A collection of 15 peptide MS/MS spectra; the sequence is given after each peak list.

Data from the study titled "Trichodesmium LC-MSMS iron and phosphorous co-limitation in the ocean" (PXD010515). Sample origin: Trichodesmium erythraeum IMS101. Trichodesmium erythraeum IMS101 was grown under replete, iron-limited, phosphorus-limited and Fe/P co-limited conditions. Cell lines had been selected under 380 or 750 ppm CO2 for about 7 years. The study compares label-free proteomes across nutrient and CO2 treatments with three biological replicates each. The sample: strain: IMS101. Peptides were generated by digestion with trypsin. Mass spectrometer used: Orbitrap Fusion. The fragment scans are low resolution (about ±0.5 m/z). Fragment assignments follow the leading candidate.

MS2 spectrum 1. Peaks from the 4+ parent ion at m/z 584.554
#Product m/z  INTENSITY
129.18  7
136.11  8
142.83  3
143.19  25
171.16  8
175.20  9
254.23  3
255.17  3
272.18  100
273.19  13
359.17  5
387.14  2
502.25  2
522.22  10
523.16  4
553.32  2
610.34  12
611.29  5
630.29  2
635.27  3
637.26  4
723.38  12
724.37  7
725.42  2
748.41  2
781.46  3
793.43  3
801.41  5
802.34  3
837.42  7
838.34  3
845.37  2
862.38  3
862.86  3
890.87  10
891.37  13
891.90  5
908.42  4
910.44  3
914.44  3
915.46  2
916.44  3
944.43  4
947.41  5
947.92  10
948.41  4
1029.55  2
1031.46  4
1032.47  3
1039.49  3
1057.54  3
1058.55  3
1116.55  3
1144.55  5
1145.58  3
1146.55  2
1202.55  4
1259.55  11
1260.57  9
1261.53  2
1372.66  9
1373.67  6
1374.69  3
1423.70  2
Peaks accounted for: 175.20 is y1 +R, 272.18 is y2 +P, 387.14 is y3 +D, 502.25 is y4 +D, 630.29 is y5 +K, 793.43 is y6 +Y, 908.42 is y7 +D, 916.44 is y15^2+, 171.16 is b2 +GI, 254.23 is y2-H2O, 255.17 is y2-NH3, 891.37 is y7-NH3, 143.19 is a2, 136.11 is Y immonium
Leading candidate: GILGYEERPLVSIDYKDDPR
Confidence in the match: high
Alternatives: -
Intensity explained: 43%
Cleavages seen: 9 of 19

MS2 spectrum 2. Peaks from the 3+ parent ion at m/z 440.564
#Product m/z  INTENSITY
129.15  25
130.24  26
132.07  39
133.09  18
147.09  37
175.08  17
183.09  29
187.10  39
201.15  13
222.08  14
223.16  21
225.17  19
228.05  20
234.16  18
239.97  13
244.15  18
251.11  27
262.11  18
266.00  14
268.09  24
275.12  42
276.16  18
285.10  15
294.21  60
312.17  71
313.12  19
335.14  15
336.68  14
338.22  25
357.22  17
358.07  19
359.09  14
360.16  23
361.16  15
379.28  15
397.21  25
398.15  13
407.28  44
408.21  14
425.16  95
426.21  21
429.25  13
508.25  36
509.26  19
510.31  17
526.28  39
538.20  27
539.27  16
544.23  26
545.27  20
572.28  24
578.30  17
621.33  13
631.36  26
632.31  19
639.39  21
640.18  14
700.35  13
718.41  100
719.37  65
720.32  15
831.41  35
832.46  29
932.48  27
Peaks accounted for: 147.09 is y1 +K, 294.21 is y2 +F, 407.28 is y3 +I, 544.23 is y4 +H, 631.36 is y5 +S, 718.41 is y6 +S, 831.41 is y7 +I, 932.48 is y8 +T, 228.05 is b2 +IN, 526.28 is y4-H2O, 578.30 is b10-H2O^2+, 360.16 is a3 or y6^2+, 408.21 is y3 isotope
Leading candidate: INC[Carbamidomethyl]TISSHIFK
Confidence in the match: very high
Alternatives: -
Intensity explained: 28%
Cleavages seen: 9 of 10

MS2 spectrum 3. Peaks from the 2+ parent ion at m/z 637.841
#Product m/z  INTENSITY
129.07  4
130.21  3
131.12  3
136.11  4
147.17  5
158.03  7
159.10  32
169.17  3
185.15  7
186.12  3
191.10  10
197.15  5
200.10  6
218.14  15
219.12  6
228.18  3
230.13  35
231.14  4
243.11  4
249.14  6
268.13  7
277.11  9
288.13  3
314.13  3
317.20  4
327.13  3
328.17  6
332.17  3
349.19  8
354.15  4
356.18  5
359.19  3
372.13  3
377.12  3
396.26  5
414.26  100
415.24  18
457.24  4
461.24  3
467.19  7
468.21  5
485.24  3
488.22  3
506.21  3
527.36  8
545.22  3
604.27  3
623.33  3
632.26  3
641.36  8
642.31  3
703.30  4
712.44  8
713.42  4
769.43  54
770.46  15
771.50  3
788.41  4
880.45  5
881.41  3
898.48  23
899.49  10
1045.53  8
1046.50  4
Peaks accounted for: 147.17 is y1 +K, 218.14 is y2 +A, 317.20 is y3 +V, 414.26 is y4 +P, 527.36 is y5 +I, 641.36 is y6 +N, 712.44 is y7 +A, 769.43 is y8 +G, 898.48 is y9 +E, 1045.53 is y10 +F, 159.10 is b2 +TG, 230.13 is b3 +A, 377.12 is b4 +F, 506.21 is b5 +E, 129.07 is y1-H2O, 200.10 is y2-H2O, 396.26 is y4-H2O, 623.33 is y6-H2O, 880.45 is y9-H2O, 359.19 is b4-H2O, 488.22 is b5-H2O, 545.22 is b6-H2O, 349.19 is a4, 415.24 is y4 isotope, 642.31 is y6 isotope, 713.42 is y7 isotope, 770.46 is y8 isotope, 899.49 is y9 isotope, 1046.50 is y10 isotope
Leading candidate: TGAFEGANIPVAK
Confidence in the match: very high
Alternatives: -
Intensity explained: 72%
Cleavages seen: 11 of 12

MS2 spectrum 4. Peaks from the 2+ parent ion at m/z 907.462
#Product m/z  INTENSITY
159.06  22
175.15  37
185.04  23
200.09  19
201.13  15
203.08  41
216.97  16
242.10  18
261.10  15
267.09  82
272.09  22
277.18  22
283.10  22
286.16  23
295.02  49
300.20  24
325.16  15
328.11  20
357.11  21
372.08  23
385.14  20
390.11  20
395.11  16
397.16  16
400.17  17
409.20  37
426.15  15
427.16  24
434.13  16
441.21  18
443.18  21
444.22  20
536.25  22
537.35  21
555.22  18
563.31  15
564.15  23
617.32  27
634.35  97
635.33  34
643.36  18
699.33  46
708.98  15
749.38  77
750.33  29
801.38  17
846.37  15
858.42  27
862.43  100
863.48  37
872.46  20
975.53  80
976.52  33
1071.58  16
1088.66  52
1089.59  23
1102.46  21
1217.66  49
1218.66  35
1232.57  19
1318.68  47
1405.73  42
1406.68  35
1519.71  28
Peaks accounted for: 175.15 is y1 +R, 563.31 is y4 +FIQ, 634.35 is y5 +A, 749.38 is y6 +D, 862.43 is y7 +I, 975.53 is y8 +L, 1088.66 is y9 +L, 1217.66 is y10 +E, 1318.68 is y11 +T, 1405.73 is y12 +S, 1519.71 is y13 +N, 295.02 is b2 +M[Oxidation]F, 409.20 is b3 +N, 286.16 is y2-NH3, 617.32 is y5-NH3, 1071.58 is y9-NH3, 277.18 is b2-H2O, 267.09 is a2, 635.33 is y5 isotope, 750.33 is y6 isotope, 863.48 is y7 isotope, 976.52 is y8 isotope, 1089.59 is y9 isotope, 1218.66 is y10 isotope, 1406.68 is y12 isotope
Leading candidate: M[Oxidation]FNSTELLIDAFIQR
Confidence in the match: very high
Alternatives: -
Intensity explained: 58%
Cleavages seen: 11 of 14

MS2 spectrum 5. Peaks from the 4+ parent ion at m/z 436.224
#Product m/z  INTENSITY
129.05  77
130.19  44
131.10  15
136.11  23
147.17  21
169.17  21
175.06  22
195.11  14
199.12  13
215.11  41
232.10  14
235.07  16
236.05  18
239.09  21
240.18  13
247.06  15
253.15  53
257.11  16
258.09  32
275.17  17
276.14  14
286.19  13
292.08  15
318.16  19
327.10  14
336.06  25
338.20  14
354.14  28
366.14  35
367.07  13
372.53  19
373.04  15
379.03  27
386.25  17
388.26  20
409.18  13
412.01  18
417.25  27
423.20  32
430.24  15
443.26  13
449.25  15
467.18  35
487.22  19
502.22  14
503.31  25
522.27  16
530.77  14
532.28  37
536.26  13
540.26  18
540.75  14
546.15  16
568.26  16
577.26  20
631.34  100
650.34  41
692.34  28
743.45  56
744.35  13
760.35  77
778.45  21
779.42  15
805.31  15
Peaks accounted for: 147.17 is y1 +K, 275.17 is y2 +Q, 388.26 is y3 +L, 503.31 is y4 +D, 650.34 is y5 +F, 778.45 is y6 +K, 540.26 is y9^2+ +DGE, 366.14 is b3 +IDH, 467.18 is b4 +T, 129.05 is y1-H2O, 449.25 is b4-H2O, 338.20 is a3, 536.26 is a5
Leading candidate: IDHTPVDGEKFDLQK
Confidence in the match: very high
Alternatives: -
Intensity explained: 23%
Cleavages seen: 9 of 14

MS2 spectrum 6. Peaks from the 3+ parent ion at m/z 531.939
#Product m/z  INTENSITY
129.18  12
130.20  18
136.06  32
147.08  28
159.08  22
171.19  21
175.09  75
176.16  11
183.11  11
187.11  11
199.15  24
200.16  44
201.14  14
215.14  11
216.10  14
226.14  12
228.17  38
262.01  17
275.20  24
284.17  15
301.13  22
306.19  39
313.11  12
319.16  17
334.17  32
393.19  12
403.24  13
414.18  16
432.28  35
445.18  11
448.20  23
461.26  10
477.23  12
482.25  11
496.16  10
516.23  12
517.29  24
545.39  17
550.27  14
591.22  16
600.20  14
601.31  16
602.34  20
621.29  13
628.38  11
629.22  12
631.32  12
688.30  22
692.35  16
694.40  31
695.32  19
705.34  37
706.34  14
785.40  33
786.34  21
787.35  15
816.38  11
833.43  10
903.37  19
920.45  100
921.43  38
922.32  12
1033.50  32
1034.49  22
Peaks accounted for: 147.08 is y1 +K, 275.20 is y2 +K, 477.23 is y4 +SD, 591.22 is y5 +N, 705.34 is y6 +N, 833.43 is y7 +Q, 920.45 is y8 +S, 1033.50 is y9 +I, 517.29 is y9^2+, 631.32 is y11^2+ +NL, 334.17 is b2 +FW, 448.20 is b3 +N, 445.18 is b7^2+, 688.30 is y6-NH3, 816.38 is y7-NH3, 903.37 is y8-NH3, 550.27 is b9-H2O^2+, 306.19 is a2, 159.08 is W immonium, 706.34 is y6 isotope, 921.43 is y8 isotope, 1034.49 is y9 isotope
Leading candidate: FWNLISQNNSDKK
Confidence in the match: very high
Alternatives: -
Intensity explained: 41%
Cleavages seen: 10 of 12

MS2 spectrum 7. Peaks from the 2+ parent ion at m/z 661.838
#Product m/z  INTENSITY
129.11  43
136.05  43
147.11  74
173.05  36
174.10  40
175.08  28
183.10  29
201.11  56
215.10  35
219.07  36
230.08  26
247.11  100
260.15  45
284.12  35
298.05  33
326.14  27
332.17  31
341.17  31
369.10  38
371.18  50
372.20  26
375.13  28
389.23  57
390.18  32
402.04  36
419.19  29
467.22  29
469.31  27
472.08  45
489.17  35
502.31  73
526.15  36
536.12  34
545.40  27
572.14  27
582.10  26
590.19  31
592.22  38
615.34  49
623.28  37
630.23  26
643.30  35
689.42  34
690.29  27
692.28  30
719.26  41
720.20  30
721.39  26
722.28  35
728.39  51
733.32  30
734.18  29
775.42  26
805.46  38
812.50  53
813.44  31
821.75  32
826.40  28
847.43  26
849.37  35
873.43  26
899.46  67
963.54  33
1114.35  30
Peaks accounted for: 147.11 is y1 +K, 260.15 is y2 +L, 389.23 is y3 +E, 502.31 is y4 +I, 615.34 is y5 +I, 963.54 is y8 +SNM[Oxidation], 247.11 is b2 +MD, 129.11 is y1-H2O, 230.08 is b2-NH3, 219.07 is a2, 332.17 is a3, 419.19 is a4
Leading candidate: MDLSNM[Oxidation]IIELK
Confidence in the match: very high
Alternatives: -
Intensity explained: 25%
Cleavages seen: 7 of 10

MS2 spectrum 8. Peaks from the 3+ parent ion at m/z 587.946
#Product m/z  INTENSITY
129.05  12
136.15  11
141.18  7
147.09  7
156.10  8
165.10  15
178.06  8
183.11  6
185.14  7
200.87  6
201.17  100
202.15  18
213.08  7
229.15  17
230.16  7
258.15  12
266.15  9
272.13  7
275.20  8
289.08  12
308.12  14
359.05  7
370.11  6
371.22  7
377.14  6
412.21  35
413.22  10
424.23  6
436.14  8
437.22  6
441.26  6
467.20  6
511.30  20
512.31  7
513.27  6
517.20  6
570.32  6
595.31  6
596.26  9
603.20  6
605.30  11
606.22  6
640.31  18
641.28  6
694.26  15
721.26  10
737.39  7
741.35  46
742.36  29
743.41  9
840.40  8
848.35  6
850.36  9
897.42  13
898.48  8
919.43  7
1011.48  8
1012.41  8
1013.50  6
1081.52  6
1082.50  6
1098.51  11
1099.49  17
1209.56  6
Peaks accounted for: 147.09 is y1 +K, 275.20 is y2 +Q, 412.21 is y3 +H, 511.30 is y4 +V, 640.31 is y5 +E, 741.35 is y6 +T, 371.22 is y6^2+, 840.40 is y7 +V, 897.42 is y8 +G, 1011.48 is y9 +N, 1098.51 is y10 +S, 694.26 is y12^2+ +C[Carbamidomethyl]Q, 229.15 is b2 +DI, 129.05 is y1-H2O, 258.15 is y2-NH3, 1081.52 is y10-NH3, 1209.56 is y11-NH3, 424.23 is b7-H2O^2+, 201.17 is a2, 605.30 is y11-NH3^2+ or y11-H2O^2+, 413.22 is y3 isotope, 512.31 is y4 isotope, 641.28 is y5 isotope, 898.48 is y8 isotope
Leading candidate: DIFC[Carbamidomethyl]QSNGVTEVHQK
Confidence in the match: very high
Alternatives: -
Intensity explained: 54%
Cleavages seen: 12 of 14

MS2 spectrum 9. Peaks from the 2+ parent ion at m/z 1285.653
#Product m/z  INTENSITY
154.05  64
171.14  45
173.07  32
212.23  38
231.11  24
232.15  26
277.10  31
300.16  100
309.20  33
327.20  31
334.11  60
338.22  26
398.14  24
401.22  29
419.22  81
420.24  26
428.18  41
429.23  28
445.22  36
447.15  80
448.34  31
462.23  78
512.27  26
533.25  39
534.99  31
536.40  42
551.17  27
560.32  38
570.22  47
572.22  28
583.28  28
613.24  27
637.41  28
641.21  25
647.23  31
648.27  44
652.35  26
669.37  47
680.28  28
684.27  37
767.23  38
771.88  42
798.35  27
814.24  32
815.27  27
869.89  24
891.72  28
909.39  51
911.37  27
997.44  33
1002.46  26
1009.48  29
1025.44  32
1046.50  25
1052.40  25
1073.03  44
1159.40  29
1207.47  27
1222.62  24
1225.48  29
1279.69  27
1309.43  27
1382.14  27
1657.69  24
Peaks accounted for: 334.11 is y3 +DTV, 462.23 is y4 +K, 647.23 is y6 +GQ, 1002.46 is y9 +LIE, 171.14 is b2 +IG, 300.16 is b3 +E, 447.15 is b4 +F, 560.32 is b5 +I, 445.22 is y4-NH3, 572.22 is y5-H2O, 1222.62 is b11-NH3, 419.22 is a4, 448.34 is b4 isotope
Leading candidate: IGEFIPNPLEENSQLIEGQKDTV
Confidence in the match: high
Alternatives: -
Intensity explained: 29%
Cleavages seen: 8 of 22

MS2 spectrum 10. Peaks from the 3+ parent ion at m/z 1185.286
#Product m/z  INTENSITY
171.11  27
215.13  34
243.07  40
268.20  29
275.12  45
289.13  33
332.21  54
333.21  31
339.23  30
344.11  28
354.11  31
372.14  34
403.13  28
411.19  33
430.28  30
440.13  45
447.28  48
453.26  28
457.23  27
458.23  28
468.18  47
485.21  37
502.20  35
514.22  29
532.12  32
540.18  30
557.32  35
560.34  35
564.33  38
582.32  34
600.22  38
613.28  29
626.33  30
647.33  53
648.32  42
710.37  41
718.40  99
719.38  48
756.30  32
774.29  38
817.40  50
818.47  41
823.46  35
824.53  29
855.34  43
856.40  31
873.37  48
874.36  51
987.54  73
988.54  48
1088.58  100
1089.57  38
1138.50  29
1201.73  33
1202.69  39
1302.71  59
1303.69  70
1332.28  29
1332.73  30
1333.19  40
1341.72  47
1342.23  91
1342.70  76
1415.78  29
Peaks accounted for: 275.12 is y2 +KK, 332.21 is y3 +G, 447.28 is y4 +D, 560.34 is y5 +L, 647.33 is y6 +S, 718.40 is y7 +A, 817.40 is y8 +V, 987.54 is y10 +GL, 1088.58 is y11 +T, 1201.73 is y12 +L, 1302.71 is y13 +T, 1415.78 is y14 +L, 1341.72 is y26^2+, 243.07 is b2 +EL, 372.14 is b3 +E, 774.29 is b7, 873.37 is b8 +V, 430.28 is y4-NH3, 1332.28 is y26-H2O^2+, 354.11 is b3-H2O, 411.19 is b4-H2O, 468.18 is b5-H2O, 756.30 is b7-H2O, 855.34 is b8-H2O, 1303.69 is b25-H2O^2+, 215.13 is a2, 344.11 is a3, 458.23 is a5, 719.38 is y7 isotope, 988.54 is y10 isotope, 1089.57 is y11 isotope
Leading candidate: ELEGGC[Carbamidomethyl]QVPIGVNTQIEGEQLTLTGLVASLDGKK
Confidence in the match: high
Alternatives: -
Intensity explained: 54%
Cleavages seen: 16 of 33

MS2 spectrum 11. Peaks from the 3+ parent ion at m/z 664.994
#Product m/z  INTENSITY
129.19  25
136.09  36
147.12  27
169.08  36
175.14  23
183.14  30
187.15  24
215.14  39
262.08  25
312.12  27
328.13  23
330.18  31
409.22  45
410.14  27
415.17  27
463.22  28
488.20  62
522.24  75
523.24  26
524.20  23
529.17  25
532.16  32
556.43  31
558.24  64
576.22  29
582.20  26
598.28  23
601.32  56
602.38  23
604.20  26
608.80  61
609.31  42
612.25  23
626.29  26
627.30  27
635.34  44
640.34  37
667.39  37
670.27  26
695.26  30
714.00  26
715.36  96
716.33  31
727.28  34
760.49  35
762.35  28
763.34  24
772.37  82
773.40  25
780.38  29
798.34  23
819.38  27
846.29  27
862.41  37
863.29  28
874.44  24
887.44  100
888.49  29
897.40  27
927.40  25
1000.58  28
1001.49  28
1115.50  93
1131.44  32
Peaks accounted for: 175.14 is y1 +R, 488.20 is y4 +QQG, 601.32 is y5 +I, 715.36 is y6 +N, 862.41 is y7 +F, 819.38 is y13^2+, 727.28 is b7, 874.44 is b8 +F, 1131.44 is b10 +QE, 215.14 is a3, 328.13 is a4, 612.25 is a6, 602.38 is y5 isotope, 716.33 is y6 isotope
Leading candidate: GANLFHSFQEFNIQQGR
Confidence in the match: very high
Alternatives: -
Intensity explained: 23%
Cleavages seen: 8 of 16

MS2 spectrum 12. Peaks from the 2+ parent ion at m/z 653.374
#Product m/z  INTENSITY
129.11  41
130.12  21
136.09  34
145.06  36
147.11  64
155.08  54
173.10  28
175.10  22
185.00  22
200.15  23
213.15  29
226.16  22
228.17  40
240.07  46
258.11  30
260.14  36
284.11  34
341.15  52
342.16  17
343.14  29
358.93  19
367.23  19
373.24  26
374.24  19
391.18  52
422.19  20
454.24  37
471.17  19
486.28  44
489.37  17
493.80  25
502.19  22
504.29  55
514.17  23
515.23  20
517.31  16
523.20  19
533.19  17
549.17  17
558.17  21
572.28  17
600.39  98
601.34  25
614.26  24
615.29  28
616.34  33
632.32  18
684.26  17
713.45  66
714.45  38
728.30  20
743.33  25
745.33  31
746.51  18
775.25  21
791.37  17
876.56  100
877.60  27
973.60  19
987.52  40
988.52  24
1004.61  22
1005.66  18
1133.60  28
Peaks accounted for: 147.11 is y1 +K, 260.14 is y2 +L, 373.24 is y3 +L, 486.28 is y4 +L, 600.39 is y5 +N, 713.45 is y6 +I, 876.56 is y7 +Y, 1004.61 is y8 +Q, 1133.60 is y9 +E, 173.10 is b2 +AT, 129.11 is y1-H2O, 155.08 is b2-H2O, 284.11 is b3-H2O, 145.06 is a2, 136.09 is Y immonium, 601.34 is y5 isotope, 714.45 is y6 isotope, 877.60 is y7 isotope
Leading candidate: ATEQYINLLLK
Confidence in the match: very high
Alternatives: -
Intensity explained: 41%
Cleavages seen: 9 of 10

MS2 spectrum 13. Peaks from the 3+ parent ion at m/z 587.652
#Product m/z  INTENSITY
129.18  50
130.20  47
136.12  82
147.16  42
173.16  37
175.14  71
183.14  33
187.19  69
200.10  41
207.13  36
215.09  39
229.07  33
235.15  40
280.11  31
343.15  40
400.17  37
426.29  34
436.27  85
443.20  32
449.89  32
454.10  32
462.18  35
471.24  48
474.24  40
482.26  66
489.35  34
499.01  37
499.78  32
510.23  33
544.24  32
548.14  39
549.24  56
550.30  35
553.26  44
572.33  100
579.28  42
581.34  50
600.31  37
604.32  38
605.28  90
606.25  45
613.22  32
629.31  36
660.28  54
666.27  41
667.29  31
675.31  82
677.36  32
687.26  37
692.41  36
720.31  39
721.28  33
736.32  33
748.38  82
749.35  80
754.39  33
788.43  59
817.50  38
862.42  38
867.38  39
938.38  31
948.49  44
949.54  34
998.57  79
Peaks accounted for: 147.16 is y1 +K, 436.27 is y4 +SSD, 549.24 is y5 +I, 677.36 is y6 +Q, 748.38 is y7 +A, 948.49 is y9 +SL, 215.09 is b2 +TI, 572.33 is b5 +KDN, 187.19 is a2, 343.15 is b3 or b6^2+, 949.54 is y9 isotope
Leading candidate: TIKDNIQSLAQISSDK
Confidence in the match: very high
Alternatives: -
Intensity explained: 21%
Cleavages seen: 8 of 15

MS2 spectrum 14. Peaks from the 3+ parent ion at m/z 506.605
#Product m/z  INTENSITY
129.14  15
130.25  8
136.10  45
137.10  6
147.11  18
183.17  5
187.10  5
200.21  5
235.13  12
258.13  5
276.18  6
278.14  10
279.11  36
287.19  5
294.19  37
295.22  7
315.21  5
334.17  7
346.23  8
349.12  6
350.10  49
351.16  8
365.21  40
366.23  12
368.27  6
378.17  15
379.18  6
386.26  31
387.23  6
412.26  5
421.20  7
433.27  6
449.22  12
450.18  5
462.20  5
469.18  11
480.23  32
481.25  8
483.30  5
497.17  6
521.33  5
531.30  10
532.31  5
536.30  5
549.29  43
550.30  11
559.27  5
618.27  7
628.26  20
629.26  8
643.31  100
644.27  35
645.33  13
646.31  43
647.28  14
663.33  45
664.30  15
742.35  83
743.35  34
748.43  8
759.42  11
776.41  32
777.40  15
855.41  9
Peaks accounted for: 147.11 is y1 +K, 294.19 is y2 +F, 365.21 is y3 +A, 183.17 is y3^2+, 480.23 is y4 +D, 643.31 is y5 +Y, 742.35 is y6 +V, 855.41 is y7 +I, 315.21 is b3 +KSV, 386.26 is b4 +A, 549.29 is b5 +Y, 663.33 is b6 +N, 776.41 is b7 +I, 129.14 is y1-H2O, 276.18 is y2-H2O, 462.20 is y4-H2O, 368.27 is b4-H2O, 531.30 is b5-H2O, 759.42 is b7-NH3, 287.19 is a3, 521.33 is a5, 136.10 is Y immonium, 366.23 is y3 isotope, 387.23 is b4 isotope, 481.25 is y4 isotope, 550.30 is b5 isotope, 644.27 is y5 isotope, 664.30 is b6 isotope, 743.35 is y6 isotope, 777.40 is b7 isotope
Leading candidate: KSVAYNIVYDAFK
Confidence in the match: very high
Alternatives: -
Intensity explained: 66%
Cleavages seen: 10 of 12

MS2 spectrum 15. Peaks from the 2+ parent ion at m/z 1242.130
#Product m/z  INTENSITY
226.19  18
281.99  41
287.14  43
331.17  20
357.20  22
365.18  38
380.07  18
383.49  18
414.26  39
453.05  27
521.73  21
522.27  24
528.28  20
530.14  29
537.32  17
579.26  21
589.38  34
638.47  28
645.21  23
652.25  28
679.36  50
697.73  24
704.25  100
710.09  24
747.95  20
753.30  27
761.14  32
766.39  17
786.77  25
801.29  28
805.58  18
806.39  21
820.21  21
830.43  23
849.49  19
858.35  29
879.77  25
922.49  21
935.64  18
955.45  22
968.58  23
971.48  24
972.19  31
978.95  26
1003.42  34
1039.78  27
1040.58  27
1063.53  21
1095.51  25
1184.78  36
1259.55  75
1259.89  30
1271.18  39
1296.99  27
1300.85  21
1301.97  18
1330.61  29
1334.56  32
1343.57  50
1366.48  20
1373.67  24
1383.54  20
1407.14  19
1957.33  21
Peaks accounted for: 704.25 is y6, 805.58 is y7 +T, 1063.53 is y9 +EE, 1259.55 is y11 +PV, 978.95 is y18^2+, 287.14 is b3 +ANT, 528.28 is b5 +QL
Leading candidate: ANTQLPLANTSLPVEETPTETEK
Confidence in the match: high
Alternatives: -
Intensity explained: 17%
Cleavages seen: 6 of 22